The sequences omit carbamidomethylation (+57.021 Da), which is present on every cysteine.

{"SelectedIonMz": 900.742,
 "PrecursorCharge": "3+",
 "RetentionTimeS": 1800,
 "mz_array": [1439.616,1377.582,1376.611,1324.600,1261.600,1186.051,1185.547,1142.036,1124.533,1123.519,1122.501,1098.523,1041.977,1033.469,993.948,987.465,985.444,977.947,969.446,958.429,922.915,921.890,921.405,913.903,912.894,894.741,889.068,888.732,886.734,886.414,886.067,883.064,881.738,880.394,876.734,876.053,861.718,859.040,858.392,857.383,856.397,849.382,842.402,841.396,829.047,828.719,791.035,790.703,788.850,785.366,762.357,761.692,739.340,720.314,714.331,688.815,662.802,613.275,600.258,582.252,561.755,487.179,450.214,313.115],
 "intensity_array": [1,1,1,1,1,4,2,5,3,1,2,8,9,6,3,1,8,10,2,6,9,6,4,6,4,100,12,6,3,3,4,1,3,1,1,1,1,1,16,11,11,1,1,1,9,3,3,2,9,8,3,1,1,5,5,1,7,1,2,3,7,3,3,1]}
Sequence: ESNSSLQLQHHDTTHEAATYGSMR
Posterior probability: 99%
Modified residues: none
Measured neutral mass: 2699.204 Da
Order taken from the database: E1-S2, G21-R24
Marked peaks:
313.115	b3-H2O
450.214	y4
487.179	b5-H2O
561.755	y10^2
600.258	b6-H2O
613.275	y5
662.802	y12^2
688.815	b12^2
714.331	y6
720.314	y13^2
739.340	b13^2
785.366	y7
788.850	y14^2
790.703	y21^3
791.035	y21^3 13C
828.719	y22^3
829.047	y22^3 13C
841.396	b8-H2O
842.402	b8-NH3
849.382	b15-H2O^2
856.397	y8
857.383	y15^2
858.392	b15^2
894.741	prec-H2O^3
912.894	y16-NH3^2
913.903	b16-H2O^2
921.405	y16^2
922.915	b16^2
958.429	b17^2
977.947	y17^2
985.444	y9
987.465	b9
993.948	b18^2
1033.469	y18-NH3^2
1041.977	y18^2
1098.523	y19^2
1122.501	y10
1124.533	b10
1142.036	y20^2
1185.547	y21^2
1186.051	y21^2 13C
1261.600	b11
1324.600	y12
1376.611	b12
1439.616	y13

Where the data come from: In terms of species, the sample is from Homo sapiens. Digestion enzyme: trypsin. The method of fragmentation was HCD.